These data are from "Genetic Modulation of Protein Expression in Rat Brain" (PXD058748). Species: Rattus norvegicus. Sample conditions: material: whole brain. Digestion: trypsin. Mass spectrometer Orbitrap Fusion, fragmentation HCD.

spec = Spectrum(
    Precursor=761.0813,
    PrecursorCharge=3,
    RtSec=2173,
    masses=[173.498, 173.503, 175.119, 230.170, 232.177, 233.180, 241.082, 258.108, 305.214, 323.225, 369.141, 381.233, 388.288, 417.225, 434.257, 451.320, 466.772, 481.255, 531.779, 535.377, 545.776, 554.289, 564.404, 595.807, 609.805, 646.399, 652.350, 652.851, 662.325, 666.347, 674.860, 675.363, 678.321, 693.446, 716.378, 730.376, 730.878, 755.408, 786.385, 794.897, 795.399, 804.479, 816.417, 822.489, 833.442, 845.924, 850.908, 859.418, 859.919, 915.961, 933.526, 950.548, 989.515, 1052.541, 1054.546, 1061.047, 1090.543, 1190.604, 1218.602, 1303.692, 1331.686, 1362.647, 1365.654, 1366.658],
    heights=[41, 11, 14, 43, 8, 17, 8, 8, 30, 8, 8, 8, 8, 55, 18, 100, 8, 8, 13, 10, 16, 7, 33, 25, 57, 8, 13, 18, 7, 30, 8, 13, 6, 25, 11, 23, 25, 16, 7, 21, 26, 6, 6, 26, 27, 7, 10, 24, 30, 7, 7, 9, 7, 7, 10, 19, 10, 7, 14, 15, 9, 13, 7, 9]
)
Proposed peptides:
1. [TMTpro]-QREDQEQLQEEIK[TMTpro]	high, 99%
Modified residues: a TMTpro tag on the N-terminus and a TMTpro tag on K13 | Theoretical neutral mass: 2280.2207 Da | Precursor error: +0.6 ppm | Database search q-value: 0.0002 | Neutral mass: 2280.222 Da | Order not fixed by the main ion series: Q1-D4
Peak assignments: 258.108: int(QE) | 305.214: whole tag | 417.225: b4 2+ | 451.320: y1 | 466.772: y5-H2O 2+ | 481.255: b5 2+ | 545.776: b6 2+ | 564.404: y2 | 609.805: b7 2+ | 666.347: b8 2+ | 693.446: y3 | 730.376: b9 2+ | 730.878: b9 2+ 13C | 755.408: precursor-NH3 3+ | 786.385: b10-NH3 2+ | 794.897: b10 2+ | 795.399: b10 2+ 13C | 804.479: y4-H2O | 816.417: b4-NH3 | 822.489: y4 | 833.442: b4 | 850.908: b11-NH3 2+ | 859.418: b11 2+ | 859.919: b11 2+ 13C | 915.961: b12 2+ | 933.526: y5-NH3 | 950.548: y5 | 1090.543: b6 | 1190.604: a7 | 1218.602: b7 | 1303.692: a8 | 1331.686: b8